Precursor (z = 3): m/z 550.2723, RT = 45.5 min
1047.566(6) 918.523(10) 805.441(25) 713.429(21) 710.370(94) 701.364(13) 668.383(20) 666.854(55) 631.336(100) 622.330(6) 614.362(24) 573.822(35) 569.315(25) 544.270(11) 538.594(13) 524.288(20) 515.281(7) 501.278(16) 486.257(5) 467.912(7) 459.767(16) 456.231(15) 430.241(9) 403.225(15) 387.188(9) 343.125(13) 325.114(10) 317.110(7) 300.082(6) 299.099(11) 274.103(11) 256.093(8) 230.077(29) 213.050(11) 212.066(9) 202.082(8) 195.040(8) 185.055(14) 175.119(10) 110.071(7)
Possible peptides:
#1 DNSADVELHVLSGHR | 0.99
Mods: none
Chemical formula: C68H109N23O25
Theoretical neutral mass: 1647.7965 Da
Bond coverage: 11 of 14
Organism: Rhodotorula toruloides
Assignments: [(631.336, "y11^2+"), (710.370, "y13^2+"), (666.854, "y12^2+"), (573.822, "y10^2+"), (230.077, "b2"), (569.315, "y5"), (805.441, "y7"), (524.288, "y9^2+"), (668.383, "y6"), (459.767, "y8^2+"), (403.225, "y7^2+"), (456.231, "y4"), (701.364, "y13-H2O^2+"), (544.270, "precursor-H2O^3+"), (213.050, "b2-NH3"), (274.103, "internal SAD"), (299.099, "b3-H2O"), (918.523, "y8"), (175.119, "y1"), (212.066, "b2-H2O"), (202.082, "a2"), (256.093, "internal SAD-H2O"), (317.110, "b3"), (110.071, "H immonium"), (515.281, "y9-H2O^2+"), (1047.566, "y9"), (300.082, "b3-NH3"), (622.330, "y11-H2O^2+")]

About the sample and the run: The study covers Yarrowia lipolytica and Rhodotorula toruloides. The sample: strain: IFO0880; material: cells; method: label-free data-dependent acquisition, Orbitrap Fusion Lumos. The sample was digested using trypsin. Which fragmentation method? HCD.